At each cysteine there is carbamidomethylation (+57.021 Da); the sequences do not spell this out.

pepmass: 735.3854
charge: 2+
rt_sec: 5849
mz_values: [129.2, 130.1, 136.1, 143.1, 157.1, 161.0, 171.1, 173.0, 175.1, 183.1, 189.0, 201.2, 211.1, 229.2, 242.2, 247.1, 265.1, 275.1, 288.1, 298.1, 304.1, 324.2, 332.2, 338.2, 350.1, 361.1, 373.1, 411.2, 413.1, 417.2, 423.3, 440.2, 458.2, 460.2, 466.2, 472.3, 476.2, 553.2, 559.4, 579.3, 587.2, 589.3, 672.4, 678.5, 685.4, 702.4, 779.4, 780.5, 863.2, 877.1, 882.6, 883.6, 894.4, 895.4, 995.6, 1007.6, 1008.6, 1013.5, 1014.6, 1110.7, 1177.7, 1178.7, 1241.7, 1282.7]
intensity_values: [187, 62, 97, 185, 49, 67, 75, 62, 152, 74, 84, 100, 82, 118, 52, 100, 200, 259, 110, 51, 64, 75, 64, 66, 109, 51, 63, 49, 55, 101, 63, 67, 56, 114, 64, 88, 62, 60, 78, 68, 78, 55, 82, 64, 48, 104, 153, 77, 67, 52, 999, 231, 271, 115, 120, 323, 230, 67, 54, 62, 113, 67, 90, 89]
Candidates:
- EYGIIDTVLQYR, 99%
Elemental formula: C67H104N16O21
Calculated mass: 1468.7562 Da
Mass error: +0.0 ppm
Explained intensity: 36%
Cleavages seen: 10 of 11
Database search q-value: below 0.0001
Order not fixed by the main ion series: E1-Y2
Peaks accounted for:
- y1, 175.1
- y2, 338.2
- y3, 466.2
- y4, 579.3
- y5, 678.5
- y6, 779.4
- y7, 894.4
- y8, 1007.6
- y10, 1177.7
- y10^2, 589.3
- b3, 350.1
- y1-H2O, 157.1
- b2-H2O, 275.1
- b3-H2O, 332.2
- a2, 265.1
- Y immonium, 136.1
- y6 isotope, 780.5
- y7 isotope, 895.4
- y8 isotope, 1008.6
- y10 isotope, 1178.7

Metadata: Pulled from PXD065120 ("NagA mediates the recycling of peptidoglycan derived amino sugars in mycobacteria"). The specimen is from Mycolicibacterium smegmatis. Conditions of this sample: material: whole cells; medium: Middlebrook 7H9; time: mid-exponential phase (OD600 0.8); genotype: nagA deletion mutant. Enzyme used for proteolysis: trypsin. Spectra were acquired on Orbitrap Fusion. Fragment masses are of low resolution, good to about 0.5 m/z.